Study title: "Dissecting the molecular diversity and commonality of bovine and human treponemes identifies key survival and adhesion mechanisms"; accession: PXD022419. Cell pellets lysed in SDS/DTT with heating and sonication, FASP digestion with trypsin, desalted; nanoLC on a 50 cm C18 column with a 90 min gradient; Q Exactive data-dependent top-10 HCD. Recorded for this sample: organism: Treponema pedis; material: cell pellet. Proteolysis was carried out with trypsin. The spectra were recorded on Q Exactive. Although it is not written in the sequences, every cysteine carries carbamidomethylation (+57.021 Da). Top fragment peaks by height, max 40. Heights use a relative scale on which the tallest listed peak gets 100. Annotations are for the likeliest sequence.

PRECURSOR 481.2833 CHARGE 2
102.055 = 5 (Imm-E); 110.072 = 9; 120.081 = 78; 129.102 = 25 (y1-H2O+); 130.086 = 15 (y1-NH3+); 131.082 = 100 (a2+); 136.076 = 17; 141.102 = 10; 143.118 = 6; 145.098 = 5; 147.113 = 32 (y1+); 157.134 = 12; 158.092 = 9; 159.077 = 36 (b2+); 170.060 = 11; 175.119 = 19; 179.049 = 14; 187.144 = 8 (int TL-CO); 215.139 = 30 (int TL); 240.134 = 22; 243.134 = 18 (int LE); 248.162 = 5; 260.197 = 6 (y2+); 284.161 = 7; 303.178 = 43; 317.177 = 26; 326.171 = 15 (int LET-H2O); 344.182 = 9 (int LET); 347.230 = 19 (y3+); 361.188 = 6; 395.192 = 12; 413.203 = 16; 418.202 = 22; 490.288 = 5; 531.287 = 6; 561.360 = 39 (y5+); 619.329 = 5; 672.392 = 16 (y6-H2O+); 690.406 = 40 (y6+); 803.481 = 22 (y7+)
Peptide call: SALETLSIK, very strong
Molecular formula: C42H76N10O15
Calculated monoisotopic mass: 960.5492 Da
Cleavages seen: 6 of 8
Measured neutral mass: 960.552 Da
Stretches of unproven order: S1-A2, T5-L6